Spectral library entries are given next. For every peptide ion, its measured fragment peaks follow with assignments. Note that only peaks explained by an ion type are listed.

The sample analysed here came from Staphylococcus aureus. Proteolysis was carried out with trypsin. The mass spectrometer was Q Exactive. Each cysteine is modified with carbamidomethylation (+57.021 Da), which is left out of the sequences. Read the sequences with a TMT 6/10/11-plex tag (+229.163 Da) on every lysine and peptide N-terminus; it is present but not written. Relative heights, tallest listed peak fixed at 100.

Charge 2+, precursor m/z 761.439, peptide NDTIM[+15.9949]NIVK
230.170 ... 100 whole tag / 376.276 ... 87 y1 / 459.240 ... 84 b2 / 645.377 ... 60 a4
475.344 ... 51 y2 / 785.508 ... 47 y5-CH4SO / 560.288 ... 45 b3 / 673.372 ... 43 b4
870.451 ... 38 b6-CH4SO / 999.640 ... 33 y7-CH4SO / 983.536 ... 33 b7-CH4SO / 702.471 ... 25 y4
1082.605 ... 25 b8-CH4SO / 344.213 ... 23 b1 / 756.409 ... 21 b5-CH4SO / 316.218 ... 20 a1
588.428 ... 18 y3 / 898.592 ... 15 y6-CH4SO / 934.450 ... 14 b6 / 1114.669 ... 10 y8-CH4SO
1047.534 ... 9 b7 / 532.293 ... 9 a3 / 820.408 ... 7 b5 / 1146.602 ... 7 b8
Chance of being right: 0.99

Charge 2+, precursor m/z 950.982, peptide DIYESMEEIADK
376.276 ... 100 y1 / 230.170 ... 97 whole tag / 345.197 ... 74 b1 / 750.387 ... 38 b4
1226.544 ... 38 b8 / 458.281 ... 37 b2 / 562.340 ... 31 y3 / 621.345 ... 30 b3
837.419 ... 25 b5 / 1097.502 ... 23 b7 / 491.303 ... 20 y2 / 1525.694 ... 20 b11
430.286 ... 20 a2 / 675.424 ... 19 y4 / 1151.582 ... 17 y8 / 1339.628 ... 16 b9
1443.688 ... 15 y10 / 968.460 ... 13 b6 / 804.467 ... 12 y5 / 933.510 ... 12 y6
1280.625 ... 11 y9 / 941.976 ... 11 parent-H2O++ / 722.392 ... 11 a4 / 1064.550 ... 11 y7
593.350 ... 9 a3 / 1410.667 ... 7 b10 / 1556.771 ... 7 y11 / 358.265 ... 7 y1-H2O
819.408 ... 6 b5-H2O / 1198.549 ... 6 a8 / 809.423 ... 5 a5 / 940.465 ... 4 a6
1069.509 ... 4 a7 / 1425.682 ... 4 y10-H2O / 1311.633 ... 3 a9 / 1262.613 ... 3 y9-H2O
786.457 ... 3 y5-H2O / 1133.571 ... 3 y8-H2O
Chance of being right: 0.99

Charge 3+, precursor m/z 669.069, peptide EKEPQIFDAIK
1070.623 ... 100 b5 / 560.396 ... 58 y3 / 845.512 ... 49 b3 / 1042.629 ... 48 a5
1445.801 ... 48 b8 / 376.275 ... 47 y1 / 230.170 ... 40 whole tag / 822.491 ... 39 y5
1183.707 ... 32 b6 / 675.423 ... 32 y4 / 817.517 ... 26 a3 / 489.359 ... 23 y2
1155.712 ... 23 a6 / 1516.839 ... 16 b9 / 1160.686 ... 14 y8 / 935.575 ... 13 y6
942.566 ... 12 b4 / 1330.776 ... 10 b7 / 716.469 ... 10 b2 / 120.081 ... 9 imm. F
359.212 ... 9 b1 / 226.118 ... 7 int PQ / 688.474 ... 6 a2 / 1302.780 ... 5 a7
663.066 ... 4 parent-H2O+++ / 1428.778 ... 4 b8-NH3 / 331.217 ... 4 a1 / 1629.923 ... 4 b10
334.139 ... 3 int FDA / 263.102 ... 3 int FD / 487.307 ... 3 int KE / 339.202 ... 2 int PQI
1601.922 ... 2 a10 / 1046.605 ... 2 y7-NH3 / 1499.813 ... 2 b9-NH3 / 1488.845 ... 2 a9
1063.636 ... 2 y7 / 601.297 ... 2 int PQIFD / 1052.612 ... 2 b5-H2O / 804.478 ... 2 y5-H2O
714.397 ... 1 b8-H2O++ / 672.336 ... 1 int PQIFDA / 376.186 ... 1 int IFD / 235.107 ... 1 int FD-CO
198.124 ... 1 int PQ-CO / 447.223 ... 1 int IFDA
Chance of being right: 0.99